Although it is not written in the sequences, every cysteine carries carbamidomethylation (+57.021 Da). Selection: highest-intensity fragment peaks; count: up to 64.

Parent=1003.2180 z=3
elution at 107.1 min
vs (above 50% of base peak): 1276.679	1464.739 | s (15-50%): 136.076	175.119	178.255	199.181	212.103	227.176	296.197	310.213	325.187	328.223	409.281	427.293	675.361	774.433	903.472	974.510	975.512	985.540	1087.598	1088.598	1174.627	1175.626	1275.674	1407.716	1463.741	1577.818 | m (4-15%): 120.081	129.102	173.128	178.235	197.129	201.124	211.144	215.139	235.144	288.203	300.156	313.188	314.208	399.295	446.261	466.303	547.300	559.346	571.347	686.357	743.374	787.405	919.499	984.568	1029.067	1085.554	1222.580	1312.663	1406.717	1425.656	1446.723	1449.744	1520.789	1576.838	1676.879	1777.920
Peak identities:
175.119 y1
212.103 b2
325.187 b3
686.357 y6
787.405 y7
1029.067 y20(2+)
1085.554 y10
1276.679 y25-H2O(2+)
1312.663 y12
1449.744 y13
1520.789 y14
Plausible peptides: {"PNLLQASLNPLAAALAHNLAQVTPGDLER": "fair"}
Neutral mass: 3006.632 Da

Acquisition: The sample material stems from Moorella thermoacetica ATCC 39073. Sample conditions: strain: ATCC 39073. Enzymatic digestion was performed using trypsin. The instrument was Orbitrap Fusion Lumos, and the fragmentation method was HCD.